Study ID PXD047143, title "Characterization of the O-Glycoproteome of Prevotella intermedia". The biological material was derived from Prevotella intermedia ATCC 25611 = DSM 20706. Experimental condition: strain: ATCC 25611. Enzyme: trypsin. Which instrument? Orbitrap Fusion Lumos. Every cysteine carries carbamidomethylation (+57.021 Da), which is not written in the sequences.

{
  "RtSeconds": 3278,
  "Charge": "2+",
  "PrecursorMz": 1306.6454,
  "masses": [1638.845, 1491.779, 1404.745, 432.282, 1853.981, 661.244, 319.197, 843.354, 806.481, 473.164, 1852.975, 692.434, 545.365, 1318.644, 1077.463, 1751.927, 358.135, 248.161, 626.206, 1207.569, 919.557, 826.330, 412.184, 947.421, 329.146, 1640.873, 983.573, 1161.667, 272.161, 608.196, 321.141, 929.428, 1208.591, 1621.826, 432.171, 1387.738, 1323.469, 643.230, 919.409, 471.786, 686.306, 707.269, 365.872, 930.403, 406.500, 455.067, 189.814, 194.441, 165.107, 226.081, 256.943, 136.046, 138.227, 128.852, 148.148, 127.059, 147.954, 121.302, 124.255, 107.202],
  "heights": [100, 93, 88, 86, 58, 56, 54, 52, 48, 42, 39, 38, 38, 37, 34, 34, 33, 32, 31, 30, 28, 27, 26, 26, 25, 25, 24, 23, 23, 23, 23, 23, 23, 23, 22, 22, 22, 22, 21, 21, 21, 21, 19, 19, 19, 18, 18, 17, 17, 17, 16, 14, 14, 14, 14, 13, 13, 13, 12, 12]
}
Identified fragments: 248.161 y2 | 319.197 y3 | 329.146 internal NDV | 358.135 internal DQN | 432.171 b4 | 432.282 y4 | 473.164 internal DQND | 545.365 y5 | 643.230 b6-H2O | 661.244 b6 | 692.434 y6 | 806.481 y7 | 843.354 b8-H2O | 919.557 y8 | 1161.667 y10 | 1387.738 y13-NH3 | 1404.745 y13 | 1491.779 y14 | 1621.826 y15-NH3 | 1638.845 y15 | 1751.927 y16 | 1852.975 y17 | 1853.981 y17+i
Candidates, best first:
- STDQNDVTLFSGADQNLNFILATK (confidence 99%)
Precursor mass error: -0.1 ppm | Intensity explained: 58% | Bonds covered: 15 of 23 | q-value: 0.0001 | Organism: Prevotella intermedia | Measured neutral mass: 2611.276 Da